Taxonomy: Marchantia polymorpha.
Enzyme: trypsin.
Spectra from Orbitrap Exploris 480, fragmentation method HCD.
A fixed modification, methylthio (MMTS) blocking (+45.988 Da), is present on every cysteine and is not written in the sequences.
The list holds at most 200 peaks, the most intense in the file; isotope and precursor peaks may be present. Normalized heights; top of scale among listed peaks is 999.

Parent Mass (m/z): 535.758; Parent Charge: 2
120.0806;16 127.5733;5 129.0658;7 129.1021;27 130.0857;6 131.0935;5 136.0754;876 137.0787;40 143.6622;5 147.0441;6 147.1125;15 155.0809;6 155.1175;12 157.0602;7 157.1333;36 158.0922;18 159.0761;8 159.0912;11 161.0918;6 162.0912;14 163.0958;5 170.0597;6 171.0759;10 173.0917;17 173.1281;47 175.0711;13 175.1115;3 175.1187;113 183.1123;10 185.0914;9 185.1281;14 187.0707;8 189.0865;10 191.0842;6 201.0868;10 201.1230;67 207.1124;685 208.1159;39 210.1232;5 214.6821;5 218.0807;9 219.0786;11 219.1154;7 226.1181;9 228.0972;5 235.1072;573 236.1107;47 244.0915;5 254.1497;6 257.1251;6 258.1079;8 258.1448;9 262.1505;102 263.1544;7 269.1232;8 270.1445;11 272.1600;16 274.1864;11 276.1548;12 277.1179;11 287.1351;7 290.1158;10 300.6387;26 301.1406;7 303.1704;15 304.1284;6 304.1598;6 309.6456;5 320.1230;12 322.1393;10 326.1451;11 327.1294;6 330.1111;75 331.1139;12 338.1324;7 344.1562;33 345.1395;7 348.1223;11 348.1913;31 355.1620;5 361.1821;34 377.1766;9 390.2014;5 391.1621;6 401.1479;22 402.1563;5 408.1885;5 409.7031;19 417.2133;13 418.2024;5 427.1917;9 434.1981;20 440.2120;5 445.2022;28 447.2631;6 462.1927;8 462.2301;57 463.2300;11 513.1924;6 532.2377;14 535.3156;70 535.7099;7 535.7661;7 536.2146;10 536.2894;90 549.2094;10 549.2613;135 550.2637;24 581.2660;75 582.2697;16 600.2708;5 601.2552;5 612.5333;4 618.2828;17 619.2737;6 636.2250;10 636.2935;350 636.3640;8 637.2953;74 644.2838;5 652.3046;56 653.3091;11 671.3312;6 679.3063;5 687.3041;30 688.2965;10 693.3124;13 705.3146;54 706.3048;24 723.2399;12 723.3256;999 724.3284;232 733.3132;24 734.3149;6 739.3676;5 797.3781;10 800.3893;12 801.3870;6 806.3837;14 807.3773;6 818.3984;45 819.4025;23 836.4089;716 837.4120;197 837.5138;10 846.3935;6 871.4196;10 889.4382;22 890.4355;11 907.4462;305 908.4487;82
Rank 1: YALSSSTGER, probability 0.99
Elemental formula: C44H71N13O18
Calculated mass: 1069.5040 Da
Bond coverage: 9 of 9
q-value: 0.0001
Neutral mass: 1069.501 Da
Residues whose order the peaks leave open: none
Ions assigned: {"136.08": "Imm-Y", "137.08": "Imm-Y 13C", "157.06": "internal SS-H2O", "157.13": "internal AL-CO", "158.09": "y(1)-NH3", "159.08": "internal TG", "161.09": "internal ST-CO", "171.08": "internal ST-H2O", "173.13": "internal LS-CO", "175.07": "internal SS", "175.12": "y(1)", "183.11": "internal LS-H2O", "185.13": "internal AL", "187.07": "internal GE", "189.09": "internal ST", "201.12": "internal LS", "207.11": "a(2)", "208.12": "a(2) 13C", "235.11": "b(2)", "236.11": "b(2) 13C", "254.15": "internal ALS-H2O", "272.16": "internal ALS", "287.14": "y(2)-NH3", "304.16": "y(2)", "309.65": "y(6)-H2O 2+", "344.16": "y(3)-NH3", "348.19": "b(3)", "361.18": "y(3)", "409.70": "y(8)-H2O 2+", "417.21": "b(4)-H2O", "445.20": "y(4)-NH3", "462.23": "y(4)", "463.23": "y(4) 13C", "532.24": "y(5)-NH3", "549.26": "y(5)", "550.26": "y(5) 13C", "618.28": "y(6)-H2O", "636.29": "y(6)", "637.30": "y(6) 13C", "705.31": "y(7)-H2O", "706.30": "y(7)-NH3", "723.33": "y(7)", "724.33": "y(7) 13C", "818.40": "y(8)-H2O", "819.40": "y(8)-H2O 13C", "836.41": "y(8)", "837.41": "y(8) 13C", "889.44": "y(9)-H2O", "890.44": "y(9)-H2O 13C", "907.45": "y(9)", "908.45": "y(9) 13C"}